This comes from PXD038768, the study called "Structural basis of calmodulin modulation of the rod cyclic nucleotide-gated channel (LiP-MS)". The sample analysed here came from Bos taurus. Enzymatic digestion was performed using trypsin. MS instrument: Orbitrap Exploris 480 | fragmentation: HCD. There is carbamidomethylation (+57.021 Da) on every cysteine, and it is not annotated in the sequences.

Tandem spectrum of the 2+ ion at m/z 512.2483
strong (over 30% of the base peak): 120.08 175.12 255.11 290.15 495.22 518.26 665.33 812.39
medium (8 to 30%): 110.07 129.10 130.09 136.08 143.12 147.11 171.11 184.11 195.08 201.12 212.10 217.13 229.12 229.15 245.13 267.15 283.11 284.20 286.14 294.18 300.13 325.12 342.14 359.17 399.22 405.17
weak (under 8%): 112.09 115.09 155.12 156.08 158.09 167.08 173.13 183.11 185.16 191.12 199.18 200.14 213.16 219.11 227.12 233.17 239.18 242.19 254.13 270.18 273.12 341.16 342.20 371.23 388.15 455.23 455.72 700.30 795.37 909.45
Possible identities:
1) NPFFLDDR - 0.99
Modifications: none
Chemical formula: C47H66N12O14
Calculated monoisotopic mass: 1022.4821 Da
Precursor mass error: -0.1 ppm
Cleavages seen: 7 of 7
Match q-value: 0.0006
Protein match: Acid ceramidase (ASAH1, Q17QB3)
Position in protein: 326-333
Organism: Bos taurus
Precursor neutral mass: 1022.482 Da
Order taken from the database: none
What each peak is: 112.09 imm(R-NH3), 120.08 imm(F), 158.09 y1-NH3, 175.12 y1, 184.11 a2, 195.08 b2-NH3, 201.12 int(LD-CO), 212.10 b2, 217.13 int(PF-CO), 229.12 int(LD), 245.13 int(PF), 273.12 y2-NH3, 290.15 y2, 341.16 b3-H2O, 342.14 b3-NH3, 359.17 b3, 388.15 y3-NH3, 405.17 y3, 455.23 y7(2+), 518.26 y4, 665.33 y5, 795.37 y6-NH3, 812.39 y6, 909.45 y7